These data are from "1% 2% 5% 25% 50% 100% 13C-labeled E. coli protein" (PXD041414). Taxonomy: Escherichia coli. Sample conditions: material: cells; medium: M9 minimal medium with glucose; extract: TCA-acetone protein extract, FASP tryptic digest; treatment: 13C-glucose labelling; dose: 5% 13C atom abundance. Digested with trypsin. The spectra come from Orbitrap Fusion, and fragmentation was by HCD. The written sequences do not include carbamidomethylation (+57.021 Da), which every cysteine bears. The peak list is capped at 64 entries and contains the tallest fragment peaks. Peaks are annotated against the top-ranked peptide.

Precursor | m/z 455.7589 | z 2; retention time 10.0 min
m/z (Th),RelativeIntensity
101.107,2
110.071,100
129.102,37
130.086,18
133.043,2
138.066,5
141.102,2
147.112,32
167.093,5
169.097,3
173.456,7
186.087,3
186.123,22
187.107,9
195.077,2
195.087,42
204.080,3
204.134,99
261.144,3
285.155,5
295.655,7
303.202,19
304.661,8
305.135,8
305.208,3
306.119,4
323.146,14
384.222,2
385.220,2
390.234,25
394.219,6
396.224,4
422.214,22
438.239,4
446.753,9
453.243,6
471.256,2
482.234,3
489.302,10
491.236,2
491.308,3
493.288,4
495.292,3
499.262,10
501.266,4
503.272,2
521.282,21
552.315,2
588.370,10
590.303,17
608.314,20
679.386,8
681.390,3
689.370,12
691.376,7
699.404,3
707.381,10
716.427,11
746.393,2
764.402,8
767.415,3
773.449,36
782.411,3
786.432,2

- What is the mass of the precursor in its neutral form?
  First m/z − 1.00728, then × 2: 909.503 Da.

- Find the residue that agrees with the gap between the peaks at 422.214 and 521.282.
  Gap of 99.068 observed, consistent with residue mass 99.068 for valine (V).

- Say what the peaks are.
  101.107 -> immonium K | 110.071 -> immonium H | 129.102 -> y(1)-18 | 130.086 -> y(1)-17 | 147.112 -> y(1) | 167.093 -> a(2) | 186.087 -> int GQ | 186.123 -> y(2)-18 | 187.107 -> y(2)-17 | 195.087 -> b(2) | 204.134 -> y(2) | 261.144 -> b(5)(2+) | 285.155 -> int GQV | 295.655 -> b(6)-18(2+) | 303.202 -> y(3) | 304.661 -> b(6)(2+) | 305.135 -> b(3)-18 | 306.119 -> b(3)-17 | 323.146 -> b(3) | 384.222 -> int GQVV | 390.234 -> y(4) | 394.219 -> a(4) | 422.214 -> b(4) | 446.753 -> p-18(2+) | 489.302 -> y(5) | 493.288 -> a(5) | 503.272 -> b(5)-18 | 521.282 -> b(5) | 588.370 -> y(6) | 590.303 -> b(6)-18 | 608.314 -> b(6) | 679.386 -> a(7) | 689.370 -> b(7)-18 | 699.404 -> y(7)-17 | 707.381 -> b(7) | 716.427 -> y(7) | 746.393 -> b(8)-18 | 764.402 -> b(8) | 773.449 -> y(8)

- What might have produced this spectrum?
  #1 HGQVVSVGK	99%